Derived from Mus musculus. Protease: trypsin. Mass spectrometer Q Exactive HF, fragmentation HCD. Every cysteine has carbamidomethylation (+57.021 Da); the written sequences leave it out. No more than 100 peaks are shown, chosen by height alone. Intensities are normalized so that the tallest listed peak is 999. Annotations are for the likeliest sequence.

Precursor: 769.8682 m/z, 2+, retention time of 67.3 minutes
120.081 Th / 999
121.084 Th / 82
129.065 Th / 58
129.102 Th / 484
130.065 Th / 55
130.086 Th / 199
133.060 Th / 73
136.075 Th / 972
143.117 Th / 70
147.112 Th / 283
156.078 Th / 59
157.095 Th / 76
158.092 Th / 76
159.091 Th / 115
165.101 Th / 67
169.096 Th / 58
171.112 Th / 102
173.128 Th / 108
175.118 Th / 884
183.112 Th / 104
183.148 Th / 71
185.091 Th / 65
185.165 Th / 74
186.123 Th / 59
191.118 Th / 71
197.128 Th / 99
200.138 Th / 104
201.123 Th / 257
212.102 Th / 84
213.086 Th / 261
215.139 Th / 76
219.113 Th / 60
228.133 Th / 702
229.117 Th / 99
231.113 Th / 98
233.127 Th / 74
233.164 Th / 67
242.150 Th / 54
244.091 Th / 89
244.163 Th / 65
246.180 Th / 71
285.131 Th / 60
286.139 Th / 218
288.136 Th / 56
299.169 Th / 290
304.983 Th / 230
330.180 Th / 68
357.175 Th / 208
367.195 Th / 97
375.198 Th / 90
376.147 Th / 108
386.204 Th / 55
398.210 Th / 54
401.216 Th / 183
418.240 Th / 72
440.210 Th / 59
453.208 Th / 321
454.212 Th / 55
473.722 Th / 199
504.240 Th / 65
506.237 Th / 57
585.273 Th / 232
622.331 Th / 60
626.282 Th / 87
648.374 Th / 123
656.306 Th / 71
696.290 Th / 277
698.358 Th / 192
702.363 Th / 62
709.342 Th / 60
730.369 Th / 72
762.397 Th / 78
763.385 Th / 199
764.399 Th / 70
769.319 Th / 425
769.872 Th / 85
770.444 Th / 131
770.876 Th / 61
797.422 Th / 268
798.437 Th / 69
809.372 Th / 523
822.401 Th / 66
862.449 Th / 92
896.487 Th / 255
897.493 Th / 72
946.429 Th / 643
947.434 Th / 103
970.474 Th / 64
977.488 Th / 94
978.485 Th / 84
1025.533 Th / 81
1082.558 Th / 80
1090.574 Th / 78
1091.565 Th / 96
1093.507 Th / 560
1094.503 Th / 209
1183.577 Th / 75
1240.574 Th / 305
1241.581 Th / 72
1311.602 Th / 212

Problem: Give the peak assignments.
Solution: 175.118 y1, 453.208 y3, 696.290 y5, 809.372 y6, 946.429 y7, 473.722 y7++, 1093.507 y8, 1240.574 y9, 1311.602 y10, 656.306 y10++, 129.065 b2, 228.133 b3, 299.169 b4, 730.369 b7, 158.092 y1-NH3, 200.138 a3, 769.872 p++, 129.102 int GV-CO, 143.117 int VA-CO, 157.095 int GV, 171.112 int VA, 191.118 int AF-CO, 219.113 int AF, 242.150 int LQ, 244.091 int QD, 285.131 int FH, 357.175 int LQD, 375.198 int GVAF, 120.081 immonium F, 136.075 immonium Y, 121.084 immonium F M+1, 454.212 y3 M+1, 947.434 y7 M+1, 1094.503 y8 M+1, 1241.581 y9 M+1

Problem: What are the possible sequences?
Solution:
  AGVAFFHLQDYDR | almost certain, 99%

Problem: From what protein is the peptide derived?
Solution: Tetratricopeptide repeat protein 9C (Ttc9c, Q810A3), residues 114 to 126.

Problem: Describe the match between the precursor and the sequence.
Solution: The expected m/z is 769.8730, making the error -6.2 ppm.